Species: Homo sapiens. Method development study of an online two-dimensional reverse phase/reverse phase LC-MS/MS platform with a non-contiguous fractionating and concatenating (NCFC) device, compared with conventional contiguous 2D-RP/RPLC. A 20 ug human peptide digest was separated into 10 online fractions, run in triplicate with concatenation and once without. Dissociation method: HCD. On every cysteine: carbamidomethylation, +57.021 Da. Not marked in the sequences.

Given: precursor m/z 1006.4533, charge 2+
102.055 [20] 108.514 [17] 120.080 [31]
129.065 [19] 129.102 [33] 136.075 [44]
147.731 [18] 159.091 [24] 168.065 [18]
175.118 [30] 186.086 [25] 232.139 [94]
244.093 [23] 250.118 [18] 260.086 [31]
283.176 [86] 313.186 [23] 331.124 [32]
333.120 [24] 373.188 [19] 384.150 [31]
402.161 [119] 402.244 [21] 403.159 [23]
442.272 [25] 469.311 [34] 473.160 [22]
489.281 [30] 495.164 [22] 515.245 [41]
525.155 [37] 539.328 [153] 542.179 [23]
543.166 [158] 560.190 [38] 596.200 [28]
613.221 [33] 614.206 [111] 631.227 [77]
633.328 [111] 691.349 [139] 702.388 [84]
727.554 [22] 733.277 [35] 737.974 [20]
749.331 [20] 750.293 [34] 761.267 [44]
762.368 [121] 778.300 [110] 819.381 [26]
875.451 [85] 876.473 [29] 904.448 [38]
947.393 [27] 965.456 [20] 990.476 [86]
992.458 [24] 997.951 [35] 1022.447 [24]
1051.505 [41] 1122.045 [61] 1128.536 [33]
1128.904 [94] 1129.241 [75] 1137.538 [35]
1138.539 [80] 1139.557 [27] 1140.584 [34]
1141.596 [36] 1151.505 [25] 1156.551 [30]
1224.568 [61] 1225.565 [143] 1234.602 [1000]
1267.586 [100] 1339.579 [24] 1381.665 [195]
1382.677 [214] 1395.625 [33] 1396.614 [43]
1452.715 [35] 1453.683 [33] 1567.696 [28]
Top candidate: ASGDDNAFPFDIEGSSAVGR
Match confidence: confident
Calculated monoisotopic mass: 2010.8919 Da | Precursor error: +0.1 ppm | Explained intensity: 56% | Protein: Laminin subunit alpha-4 (LAMA4, Q16363) | Position in protein: 25-44 | Precursor neutral mass: 2010.892 Da | Order not fixed by the main ion series: A1-D4, D5-N6, G14-S15, A17-V18
Fragment ions: y12 1234.602; y13 isotope 1382.677; y13 1381.665; b6-NH3 543.166; y13++ 691.349; y8 762.368; b7-NH3 614.206; y7 633.328; b8 778.300; y2 232.139; y10 990.476; y9 875.451; b7 631.227; b8-NH3 761.267; b6 560.190; y14 1452.715; prec-NH3++ 997.951; y11 1137.538; b7-H2O 613.221; b4 331.124; int(SGD) 260.086; imm F 120.080; y5 489.281; y1 175.118; int(NA) 186.086; b6-H2O 542.179; y4 402.244; imm E 102.055